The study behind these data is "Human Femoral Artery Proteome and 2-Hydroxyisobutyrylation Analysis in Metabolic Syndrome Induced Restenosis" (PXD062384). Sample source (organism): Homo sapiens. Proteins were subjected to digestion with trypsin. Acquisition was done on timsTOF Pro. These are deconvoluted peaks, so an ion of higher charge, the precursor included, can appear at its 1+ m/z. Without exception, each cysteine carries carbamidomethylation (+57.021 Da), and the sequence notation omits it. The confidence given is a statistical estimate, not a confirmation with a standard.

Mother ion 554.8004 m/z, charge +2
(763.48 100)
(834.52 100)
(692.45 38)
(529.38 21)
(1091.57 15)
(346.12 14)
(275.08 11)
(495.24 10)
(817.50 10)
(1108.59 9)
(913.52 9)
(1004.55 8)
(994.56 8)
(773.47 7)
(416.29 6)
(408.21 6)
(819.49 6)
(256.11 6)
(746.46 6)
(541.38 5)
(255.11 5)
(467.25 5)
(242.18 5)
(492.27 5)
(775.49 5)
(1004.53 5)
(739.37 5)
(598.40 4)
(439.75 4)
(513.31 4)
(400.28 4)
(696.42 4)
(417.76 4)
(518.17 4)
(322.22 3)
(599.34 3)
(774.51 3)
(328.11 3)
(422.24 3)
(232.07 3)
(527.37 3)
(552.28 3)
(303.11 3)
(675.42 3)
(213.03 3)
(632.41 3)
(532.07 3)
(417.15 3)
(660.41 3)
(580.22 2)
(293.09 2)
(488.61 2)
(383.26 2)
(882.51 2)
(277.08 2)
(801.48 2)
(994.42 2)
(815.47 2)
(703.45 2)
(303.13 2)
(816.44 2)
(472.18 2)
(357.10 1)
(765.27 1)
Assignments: b2+ 275.08, int. CAA 303.11, b3-H2O+ 328.11, b3+ 346.12, y3+ 416.29, b4+ 417.15, y7++ 417.76, y4+ 529.38, b5+ 580.22, y5-NH3+ 675.42, y5+ 692.45, y6-NH3+ 746.46, y6+ 763.48, y7-NH3+ 817.50, y7+ 834.52, y8+ 994.56, parent+ 1108.59
Best match: NCAAYLKLR
Match confidence: very high, 99%
Modifications: only the fixed ones
Precursor mass error: +0.3 ppm
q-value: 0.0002
Stretches of unproven order: K7-R9